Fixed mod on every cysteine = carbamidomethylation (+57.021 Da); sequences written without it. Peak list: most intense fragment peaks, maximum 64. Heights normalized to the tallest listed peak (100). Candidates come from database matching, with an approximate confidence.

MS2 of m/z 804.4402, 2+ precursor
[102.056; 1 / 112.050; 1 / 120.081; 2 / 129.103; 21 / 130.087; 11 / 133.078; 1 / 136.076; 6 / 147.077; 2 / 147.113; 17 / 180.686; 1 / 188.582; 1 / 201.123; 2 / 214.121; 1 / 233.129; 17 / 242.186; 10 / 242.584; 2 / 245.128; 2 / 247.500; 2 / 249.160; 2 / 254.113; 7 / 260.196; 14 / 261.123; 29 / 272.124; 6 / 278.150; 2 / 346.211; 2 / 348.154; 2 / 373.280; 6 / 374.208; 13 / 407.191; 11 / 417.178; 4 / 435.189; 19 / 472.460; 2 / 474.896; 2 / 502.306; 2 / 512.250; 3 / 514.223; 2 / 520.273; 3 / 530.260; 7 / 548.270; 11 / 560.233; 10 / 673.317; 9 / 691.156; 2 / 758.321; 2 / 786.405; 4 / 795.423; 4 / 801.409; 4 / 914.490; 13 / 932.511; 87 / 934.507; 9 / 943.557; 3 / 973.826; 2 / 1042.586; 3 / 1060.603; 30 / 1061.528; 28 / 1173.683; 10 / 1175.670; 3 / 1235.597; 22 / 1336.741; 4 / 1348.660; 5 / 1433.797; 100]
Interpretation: SSPYIKPFEADIIK (prob. 99%)
Molecular formula: C76H118N16O22 | Monoisotopic mass: 1606.8607 Da | Precursor error: +3.2 ppm | Bond coverage: 8 of 13 | Source protein: Dynein axonemal heavy chain 7 (Dhc36C, A0A6H2EJG3) | Taxon: Drosophila melanogaster | Precursor neutral mass: 1606.866 Da | Residues whose order the peaks leave open: P7-D11
Peak labels:
  102.056 Imm-E
  120.081 Imm-F
  129.103 y1-H2O
  130.087 y1-NH3
  136.076 Imm-Y
  147.077 a2
  147.113 y1
  233.129 internal PY-CO
  242.186 y2-H2O
  245.128 internal PF
  254.113 b3-H2O
  260.196 y2
  261.123 internal PY
  272.124 b3
  348.154 internal SPY
  373.280 y3
  374.208 internal PYI
  407.191 a4
  417.178 b4-H2O
  435.189 b4
  520.273 a5
  530.260 b5-H2O
  548.270 b5
  560.233 internal PFEAD
  673.317 internal PFEADI
  795.423 precursor-H2O(2+)
  914.490 y8-H2O
  932.511 y8
  1042.586 y9-H2O
  1060.603 y9
  1173.683 y10
  1235.597 b11
  1336.741 y11
  1348.660 b12
  1433.797 y12

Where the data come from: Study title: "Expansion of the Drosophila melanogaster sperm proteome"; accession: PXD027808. Organism: Drosophila melanogaster. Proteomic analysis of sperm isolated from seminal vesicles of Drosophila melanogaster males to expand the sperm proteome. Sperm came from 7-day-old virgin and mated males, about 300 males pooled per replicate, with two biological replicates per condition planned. Conditions of this sample: strain: w1118; material: sperm from seminal vesicles; time: 7 days old; medium: cornmeal medium. Cleaved with trypsin. Measurements were performed with Q Exactive as the instrument.